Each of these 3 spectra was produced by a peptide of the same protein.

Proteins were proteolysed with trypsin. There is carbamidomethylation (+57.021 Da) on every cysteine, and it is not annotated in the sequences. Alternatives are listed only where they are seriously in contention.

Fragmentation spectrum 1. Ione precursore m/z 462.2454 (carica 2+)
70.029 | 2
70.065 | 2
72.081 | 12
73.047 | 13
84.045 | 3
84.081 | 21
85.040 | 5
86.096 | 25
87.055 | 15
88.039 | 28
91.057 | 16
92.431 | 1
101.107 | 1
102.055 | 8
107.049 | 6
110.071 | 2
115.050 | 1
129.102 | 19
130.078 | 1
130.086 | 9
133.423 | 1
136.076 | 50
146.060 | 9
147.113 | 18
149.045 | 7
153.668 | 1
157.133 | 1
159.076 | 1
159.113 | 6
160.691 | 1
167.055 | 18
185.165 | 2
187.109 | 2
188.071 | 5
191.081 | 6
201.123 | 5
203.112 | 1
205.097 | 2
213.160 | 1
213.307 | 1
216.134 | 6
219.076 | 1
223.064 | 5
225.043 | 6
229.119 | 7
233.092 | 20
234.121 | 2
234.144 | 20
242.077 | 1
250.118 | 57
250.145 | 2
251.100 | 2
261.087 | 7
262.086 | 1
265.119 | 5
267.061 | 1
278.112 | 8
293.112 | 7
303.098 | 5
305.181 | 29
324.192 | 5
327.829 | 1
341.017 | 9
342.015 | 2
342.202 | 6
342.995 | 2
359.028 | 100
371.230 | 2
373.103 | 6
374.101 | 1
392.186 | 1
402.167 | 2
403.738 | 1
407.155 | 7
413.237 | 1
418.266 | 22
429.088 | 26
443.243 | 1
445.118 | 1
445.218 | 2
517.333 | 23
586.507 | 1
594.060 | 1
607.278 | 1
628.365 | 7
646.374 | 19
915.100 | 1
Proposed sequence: NYEVIASK
Match confidence: secure
Fragment assignments: 147.113 [y1]; 234.144 [y2]; 305.181 [y3]; 418.266 [y4]; 517.333 [y5]; 646.374 [y6]; 278.112 [b2]; 407.155 [b3]; 129.102 [y1-H2O]; 130.086 [y1-NH3]; 216.134 [y2-H2O]; 201.123 [y4-NH3^2]; 628.365 [y6-H2O]; 261.087 [b2-NH3]; 87.055 [a1]; 250.118 [a2]; 159.076 [internal-AS]; 185.165 [internal-VI-CO]; 213.160 [internal-VI]; 229.119 [internal-EV]; 265.119 [internal-YE-CO]; 293.112 [internal-YE]; 324.192 [internal-EVI-H2O]; 342.202 [internal-EVI]; 371.230 [internal-VIAS]; 413.237 [internal-EVIA]; 72.081 [Imm-V]; 84.045 [Imm-E-H2O]; 84.081 [Imm-K-NH3]; 86.096 [Imm-L/I]; 101.107 [Imm-K]; 102.055 [Imm-E]; 136.076 [Imm-Y]

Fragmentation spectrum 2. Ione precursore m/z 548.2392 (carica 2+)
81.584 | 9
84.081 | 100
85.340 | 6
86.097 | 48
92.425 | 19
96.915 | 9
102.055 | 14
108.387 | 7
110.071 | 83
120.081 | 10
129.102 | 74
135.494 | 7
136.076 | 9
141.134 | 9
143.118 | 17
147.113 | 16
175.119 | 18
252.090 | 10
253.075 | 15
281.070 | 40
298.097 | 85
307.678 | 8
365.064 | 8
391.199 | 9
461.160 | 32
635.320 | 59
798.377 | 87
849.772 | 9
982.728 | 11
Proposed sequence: CHYLMSER
Match confidence: probable
Fragment assignments: 175.119 [y1]; 391.199 [y3]; 635.320 [y5]; 798.377 [y6]; 298.097 [b2]; 461.160 [b3]; 86.097 [Imm-L/I]; 102.055 [Imm-E]; 110.071 [Imm-H]; 136.076 [Imm-Y]

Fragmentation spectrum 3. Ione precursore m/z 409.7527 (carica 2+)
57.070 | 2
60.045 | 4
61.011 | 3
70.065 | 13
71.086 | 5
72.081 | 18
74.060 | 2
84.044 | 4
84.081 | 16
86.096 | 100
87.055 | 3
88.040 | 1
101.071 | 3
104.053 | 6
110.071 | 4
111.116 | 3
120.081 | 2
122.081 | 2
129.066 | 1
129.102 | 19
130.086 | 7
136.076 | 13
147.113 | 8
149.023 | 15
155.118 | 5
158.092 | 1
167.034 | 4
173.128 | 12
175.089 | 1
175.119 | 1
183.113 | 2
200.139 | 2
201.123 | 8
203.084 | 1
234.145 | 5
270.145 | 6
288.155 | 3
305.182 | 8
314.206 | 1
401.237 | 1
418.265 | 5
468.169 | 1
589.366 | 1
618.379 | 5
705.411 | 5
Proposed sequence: LSSLIASK
Match confidence: secure
Fragment assignments: 147.113 [y1]; 234.145 [y2]; 305.182 [y3]; 418.265 [y4]; 618.379 [y6]; 705.411 [y7]; 201.123 [b2]; 288.155 [b3]; 401.237 [b4]; 129.102 [y1-H2O]; 130.086 [y1-NH3]; 183.113 [b2-H2O]; 270.145 [b3-H2O]; 173.128 [a2]; 314.206 [internal-SLI]; 60.045 [Imm-S]; 84.081 [Imm-K-NH3]; 86.096 [Imm-L/I]

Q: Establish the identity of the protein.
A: DNA topoisomerase 1 (topA, P55991, Helicobacter pylori).

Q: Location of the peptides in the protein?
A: NYEVIASK (23-30), LSSLIASK (150-157), CHYLMSER (705-712).

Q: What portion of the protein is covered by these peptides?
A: 3% coverage, from 24 of 736 residues.